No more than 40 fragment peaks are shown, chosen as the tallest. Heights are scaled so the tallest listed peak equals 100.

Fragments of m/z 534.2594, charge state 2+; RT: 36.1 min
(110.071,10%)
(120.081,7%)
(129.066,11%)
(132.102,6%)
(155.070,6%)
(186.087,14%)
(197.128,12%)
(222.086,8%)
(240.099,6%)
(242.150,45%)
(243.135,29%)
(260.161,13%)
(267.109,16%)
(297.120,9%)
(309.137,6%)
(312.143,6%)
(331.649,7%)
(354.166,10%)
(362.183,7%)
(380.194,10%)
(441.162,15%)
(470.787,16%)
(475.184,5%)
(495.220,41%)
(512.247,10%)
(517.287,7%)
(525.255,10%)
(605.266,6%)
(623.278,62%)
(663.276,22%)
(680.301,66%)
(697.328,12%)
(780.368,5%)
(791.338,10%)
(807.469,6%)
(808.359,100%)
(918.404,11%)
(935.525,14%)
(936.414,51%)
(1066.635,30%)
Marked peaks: 110.071 [imm. H]; 132.102 [y1+]; 186.087 [internal-QG]; 242.150 [y2-H2O+]; 243.135 [y2-NH3+]; 260.161 [y2+]; 267.109 [b2+]; 312.143 [b5++]; 331.649 [b6-H2O++]; 362.183 [b3-H2O+]; 380.194 [b3+]; 495.220 [b4+]; 525.255 [precursor-H2O++]; 605.266 [b5-H2O+]; 623.278 [b5+]; 663.276 [b6-NH3+]; 680.301 [b6+]; 780.368 [a7+]; 791.338 [b7-NH3+]; 808.359 [b7+]; 918.404 [b8-H2O+]; 936.414 [b8+]
Potential peptides: {"HELDQGQQL": "99%"}
Modifications: none
Molecular formula: C44H70N14O17
Calculated mass: 1066.5043 Da
Share of listed intensity explained: 74%
Cleavages seen: 7 of 8
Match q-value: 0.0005
Protein match: Transcription elongation factor SPT6 (SUPT6H, Q7KZ85)
Location: 869-877
Order not fixed by the main ion series: H1-E2

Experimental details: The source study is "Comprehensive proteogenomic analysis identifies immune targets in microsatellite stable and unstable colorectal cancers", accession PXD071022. The sample under study is from Homo sapiens. Conditions of this sample: material: primary tumor tissue (colon); clinical group: colorectal adenocarcinoma; extract: HLA class I peptides (W6/32 immunoprecipitation). Keep in mind that nobody digested this sample with a protease before measuring it. Spectra were acquired on Orbitrap Ascend.